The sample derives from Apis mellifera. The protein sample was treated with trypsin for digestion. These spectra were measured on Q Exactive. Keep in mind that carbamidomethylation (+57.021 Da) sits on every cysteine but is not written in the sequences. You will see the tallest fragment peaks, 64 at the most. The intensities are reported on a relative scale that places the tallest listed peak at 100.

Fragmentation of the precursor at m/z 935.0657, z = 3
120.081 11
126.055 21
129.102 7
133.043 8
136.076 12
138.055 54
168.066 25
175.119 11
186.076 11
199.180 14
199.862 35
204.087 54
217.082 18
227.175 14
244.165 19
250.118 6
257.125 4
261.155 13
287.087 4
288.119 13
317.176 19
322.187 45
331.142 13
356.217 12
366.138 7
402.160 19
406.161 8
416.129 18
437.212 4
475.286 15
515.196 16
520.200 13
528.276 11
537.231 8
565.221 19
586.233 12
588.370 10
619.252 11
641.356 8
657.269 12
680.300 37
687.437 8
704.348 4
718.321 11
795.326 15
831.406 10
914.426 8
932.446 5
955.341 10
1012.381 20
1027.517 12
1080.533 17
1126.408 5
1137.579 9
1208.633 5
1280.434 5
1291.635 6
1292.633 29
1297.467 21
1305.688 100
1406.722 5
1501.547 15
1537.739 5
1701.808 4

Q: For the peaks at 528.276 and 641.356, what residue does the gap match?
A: Observed difference: 113.080. Matching residue: leucine or isoleucine (L/I). Residue mass: 113.084.

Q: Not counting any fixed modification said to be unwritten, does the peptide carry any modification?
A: Modifications to report: none.

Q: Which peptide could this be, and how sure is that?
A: LSQQALIDCSWGFGNNGCDGGEDFR
Confidence: almost certain
Could also be: none close

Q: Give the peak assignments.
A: 175.119 [y1 +R], 322.187 [y2 +F], 437.212 [y3 +D], 680.300 [y6 +GGE], 795.326 [y7 +D], 955.341 [y8 +C], 1012.381 [y9 +G], 1126.408 [y10 +N], 1297.467 [y12 +GN], 1501.547 [y14 +GF], 528.276 [b5], 641.356 [b6 +L], 1280.434 [y12-NH3], 120.081 [Imm-F], 133.043 [Imm-C(cam)]
Probably co-isolated: TDANYPAGFMDVITINK/2 at m/z 935.46, with 217.082 [b2], 261.155 [y2], 288.119 [b3], 402.160 [b4], 475.286 [y4], 565.221 [b5], 588.370 [y5], 687.437 [y6], 1208.633 [y11], 1305.688 [y12]